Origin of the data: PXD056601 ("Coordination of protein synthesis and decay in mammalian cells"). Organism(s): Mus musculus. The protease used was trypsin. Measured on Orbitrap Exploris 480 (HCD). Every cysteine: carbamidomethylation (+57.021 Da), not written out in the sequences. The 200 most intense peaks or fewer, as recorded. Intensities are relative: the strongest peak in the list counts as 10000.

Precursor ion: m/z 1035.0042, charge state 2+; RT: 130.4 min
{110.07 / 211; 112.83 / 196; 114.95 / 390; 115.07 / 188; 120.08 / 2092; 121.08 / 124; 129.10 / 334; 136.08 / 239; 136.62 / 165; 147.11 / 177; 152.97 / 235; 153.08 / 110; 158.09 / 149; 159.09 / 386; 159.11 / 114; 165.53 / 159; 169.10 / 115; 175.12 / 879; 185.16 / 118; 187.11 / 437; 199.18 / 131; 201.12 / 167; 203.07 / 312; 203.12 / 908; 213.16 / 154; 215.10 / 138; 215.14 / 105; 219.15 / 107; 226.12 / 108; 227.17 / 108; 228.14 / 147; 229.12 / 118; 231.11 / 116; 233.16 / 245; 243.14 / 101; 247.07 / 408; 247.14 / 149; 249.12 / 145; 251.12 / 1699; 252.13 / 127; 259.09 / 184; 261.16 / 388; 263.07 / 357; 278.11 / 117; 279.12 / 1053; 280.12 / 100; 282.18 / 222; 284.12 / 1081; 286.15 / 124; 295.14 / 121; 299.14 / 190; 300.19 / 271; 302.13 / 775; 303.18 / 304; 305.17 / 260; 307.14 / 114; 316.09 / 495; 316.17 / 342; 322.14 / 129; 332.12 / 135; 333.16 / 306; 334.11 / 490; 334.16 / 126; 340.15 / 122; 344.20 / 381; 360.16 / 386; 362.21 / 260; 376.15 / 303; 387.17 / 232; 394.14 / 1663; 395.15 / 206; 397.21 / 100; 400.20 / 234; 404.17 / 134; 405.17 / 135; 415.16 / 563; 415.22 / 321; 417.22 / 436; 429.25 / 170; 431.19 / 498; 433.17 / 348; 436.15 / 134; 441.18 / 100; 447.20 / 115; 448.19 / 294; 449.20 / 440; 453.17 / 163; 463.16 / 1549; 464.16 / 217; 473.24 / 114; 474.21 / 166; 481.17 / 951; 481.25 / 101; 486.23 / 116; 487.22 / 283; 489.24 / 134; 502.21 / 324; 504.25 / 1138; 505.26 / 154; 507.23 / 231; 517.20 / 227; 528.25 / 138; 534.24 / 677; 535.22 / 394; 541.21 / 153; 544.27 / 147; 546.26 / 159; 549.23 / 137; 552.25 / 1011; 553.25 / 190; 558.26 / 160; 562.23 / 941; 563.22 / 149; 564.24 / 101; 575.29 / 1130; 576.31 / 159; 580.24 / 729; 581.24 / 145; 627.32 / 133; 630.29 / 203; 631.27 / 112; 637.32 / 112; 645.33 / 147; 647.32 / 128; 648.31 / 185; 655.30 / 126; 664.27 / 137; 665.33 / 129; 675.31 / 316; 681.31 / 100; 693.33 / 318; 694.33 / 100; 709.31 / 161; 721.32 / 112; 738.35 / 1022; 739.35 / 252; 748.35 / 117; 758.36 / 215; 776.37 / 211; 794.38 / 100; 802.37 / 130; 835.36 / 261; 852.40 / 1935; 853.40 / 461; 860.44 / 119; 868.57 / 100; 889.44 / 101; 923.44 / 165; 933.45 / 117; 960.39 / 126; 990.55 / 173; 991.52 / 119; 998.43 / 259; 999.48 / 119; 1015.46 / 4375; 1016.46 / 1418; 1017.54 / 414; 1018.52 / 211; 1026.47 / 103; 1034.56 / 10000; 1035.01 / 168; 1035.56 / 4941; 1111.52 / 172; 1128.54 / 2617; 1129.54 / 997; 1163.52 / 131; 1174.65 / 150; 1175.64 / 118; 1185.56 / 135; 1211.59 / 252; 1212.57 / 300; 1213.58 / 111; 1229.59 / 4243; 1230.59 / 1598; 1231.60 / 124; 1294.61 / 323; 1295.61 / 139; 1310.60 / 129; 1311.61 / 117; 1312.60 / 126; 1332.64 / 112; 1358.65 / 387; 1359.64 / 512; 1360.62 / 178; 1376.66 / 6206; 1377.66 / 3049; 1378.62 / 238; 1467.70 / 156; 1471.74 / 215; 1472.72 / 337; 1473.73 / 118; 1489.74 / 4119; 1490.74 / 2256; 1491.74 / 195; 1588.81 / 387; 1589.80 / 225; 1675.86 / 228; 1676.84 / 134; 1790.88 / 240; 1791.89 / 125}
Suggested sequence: FMDSVIFTLYNYASNQR
Conf.: strong
Other candidates: n/a
PTMs: none | Precursor mass error: +10.4 ppm | Share of listed intensity explained: 63% | Bond coverage: 15 of 16 | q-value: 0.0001 | Protein: Ras GTPase-activating-like protein IQGAP1 (Iqgap1, Q9JKF1) | Protein positions: 1001-1017 | Species: Mus musculus | Precursor neutral mass: 2067.994 Da | Residues the ladder does not order: F1-M2
Peak annotations: y1 175.12, y2 303.18, y3 417.22, y4 504.25, y5 575.29, y6 738.35, y7 852.40, y8 1015.46, y9 1128.54, y10 1229.59, y11 1376.66, y12 1489.74, y13 1588.81, y15 1790.88, b2 279.12, b3 394.14, b4 481.17, b5 580.24, b6 693.33, y1-NH3 158.09, y2-NH3 286.15, y3-NH3 400.20, y4-NH3 487.22, y5-NH3 558.26, y6-NH3 721.32, y7-NH3 835.36, y8-NH3 998.43, y9-NH3 1111.52, y10-H2O 1211.59, y10-NH3 1212.57, y11-H2O 1358.65, y11-NH3 1359.64, y12-H2O 1471.74, y12-NH3 1472.72, b4-H2O 463.16, b6-H2O 675.31, b8-H2O 923.44, a2 251.12, a5 552.25, a6 665.33, internal-SV-CO 159.11, internal-SV-H2O 169.10, internal-VI-CO 185.16, internal-SV 187.11, internal-DS 203.07, internal-VI 213.16, internal-TL 215.14, internal-FT-H2O 231.11, internal-IF-CO 233.16, internal-MD 247.07, internal-FT 249.12, internal-IF 261.16, internal-YN 278.11, internal-SVI-H2O 282.18, internal-DSV-H2O 284.12, internal-SVI 300.19, internal-DSV 302.13, internal-MDS-H2O 316.09, internal-YAS 322.14, internal-MDS 334.11, internal-IFT-H2O 344.20, internal-IFT 362.21, internal-DSVI 415.22, internal-MDSV 433.17, imm F 120.08, imm Y 136.08, imm F 13C 121.08, a2 13C 252.13, b2 13C 280.12, b3 13C 395.15, y4 13C 505.26, a5 13C 553.25, b5 13C 581.24, b6 13C 694.33, y6 13C 739.35, y7 13C 853.40, y8 13C 1016.46, y9 13C 1129.54, y10-NH3 13C 1213.58, y10 13C 1230.59, y10 13C2 1231.60, y11 13C 1377.66, y12-NH3 13C 1473.73, y12 13C 1490.74, y12 13C2 1491.74, y13 13C 1589.80, y15 13C 1791.89